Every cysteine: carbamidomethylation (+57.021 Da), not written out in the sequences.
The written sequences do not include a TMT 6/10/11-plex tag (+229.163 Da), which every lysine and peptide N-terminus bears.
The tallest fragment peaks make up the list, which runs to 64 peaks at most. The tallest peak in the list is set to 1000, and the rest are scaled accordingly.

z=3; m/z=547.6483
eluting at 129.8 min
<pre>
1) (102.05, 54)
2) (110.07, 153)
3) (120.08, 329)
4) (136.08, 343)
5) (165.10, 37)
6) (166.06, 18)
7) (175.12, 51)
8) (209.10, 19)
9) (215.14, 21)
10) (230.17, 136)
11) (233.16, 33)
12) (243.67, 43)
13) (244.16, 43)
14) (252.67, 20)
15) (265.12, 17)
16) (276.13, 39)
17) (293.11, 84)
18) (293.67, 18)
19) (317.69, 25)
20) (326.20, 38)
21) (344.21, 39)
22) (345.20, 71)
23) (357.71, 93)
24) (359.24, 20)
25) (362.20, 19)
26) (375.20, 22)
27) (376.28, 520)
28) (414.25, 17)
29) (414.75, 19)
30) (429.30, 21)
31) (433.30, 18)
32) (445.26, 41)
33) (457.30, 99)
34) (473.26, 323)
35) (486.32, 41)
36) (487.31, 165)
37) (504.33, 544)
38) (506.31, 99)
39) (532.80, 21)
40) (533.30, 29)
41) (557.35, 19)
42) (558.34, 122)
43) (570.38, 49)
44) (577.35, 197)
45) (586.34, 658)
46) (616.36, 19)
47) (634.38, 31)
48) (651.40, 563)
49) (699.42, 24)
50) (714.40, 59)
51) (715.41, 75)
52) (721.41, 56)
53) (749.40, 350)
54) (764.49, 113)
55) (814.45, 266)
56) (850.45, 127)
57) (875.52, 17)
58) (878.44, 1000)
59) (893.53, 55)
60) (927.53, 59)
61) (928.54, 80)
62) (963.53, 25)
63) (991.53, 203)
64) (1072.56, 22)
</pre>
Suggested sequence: NLIEDIHAFAIR, 99%
PTMs: only the fixed ones | Formula: C72[13C]4H122N19[15N]O20 | Intensity explained: 23% | Protein match: Family with sequence similarity 114 member A2 (FAM114A2, A0ABI7X1I5) | Species: Felis catus | Observed mass: 1639.923 Da | Order not fixed by the main ion series: A10-I11
Fragment assignments: y1 (175.12); y3 (359.24); y4 (506.31); y5 (577.35); y6 (714.40); y6(2+) (357.71); y7(2+) (414.25); b1 (344.21); b2 (457.30); b3 (570.38); b4 (699.42); b5 (814.45); b6 (927.53); b7(2+) (532.80); a2 (429.30); imm E (102.05); imm H (110.07); imm F (120.08); intact tag (230.17)

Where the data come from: Origin (species): Felis catus. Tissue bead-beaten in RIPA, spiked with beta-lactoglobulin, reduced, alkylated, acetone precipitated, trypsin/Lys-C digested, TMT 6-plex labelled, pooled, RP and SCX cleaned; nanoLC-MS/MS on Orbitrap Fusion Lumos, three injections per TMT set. Sample conditions: material: kidney medulla. Digestion enzyme: trypsin. The instrument was Orbitrap Fusion Lumos.